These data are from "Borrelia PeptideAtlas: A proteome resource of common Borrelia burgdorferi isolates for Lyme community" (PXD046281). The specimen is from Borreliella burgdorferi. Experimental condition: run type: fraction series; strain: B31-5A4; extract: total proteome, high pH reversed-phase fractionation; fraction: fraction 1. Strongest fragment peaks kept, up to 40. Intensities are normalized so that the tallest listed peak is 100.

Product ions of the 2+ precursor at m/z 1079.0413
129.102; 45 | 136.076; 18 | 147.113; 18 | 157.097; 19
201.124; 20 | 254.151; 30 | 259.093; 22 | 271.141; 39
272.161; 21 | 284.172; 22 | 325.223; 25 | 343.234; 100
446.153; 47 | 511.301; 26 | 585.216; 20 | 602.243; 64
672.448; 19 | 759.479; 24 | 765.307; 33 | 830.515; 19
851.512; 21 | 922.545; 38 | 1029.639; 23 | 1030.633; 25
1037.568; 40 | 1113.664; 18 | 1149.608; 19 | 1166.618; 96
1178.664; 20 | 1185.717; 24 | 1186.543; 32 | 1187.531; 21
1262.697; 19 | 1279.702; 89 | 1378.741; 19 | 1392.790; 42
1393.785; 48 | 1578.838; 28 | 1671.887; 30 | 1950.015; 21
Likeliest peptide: (ac)-IN(deam)SEDYLIEDALNLNLHK, probability 99%
Calculated monoisotopic mass: 2156.0637 Da
Matched intensity: 44%
Observed mass: 2156.068 Da
Explained peaks:
y10 1166.618
y11 1279.702
y12 iso1 1393.785
y1-H2O 129.102
y12 1392.790
y9 1037.568
y8 922.545
b6 765.307
y4 511.301
y2 284.172
y7 851.512
y10-NH3 1149.608
y11-NH3 1262.697
y1 147.113
immonium Y 136.076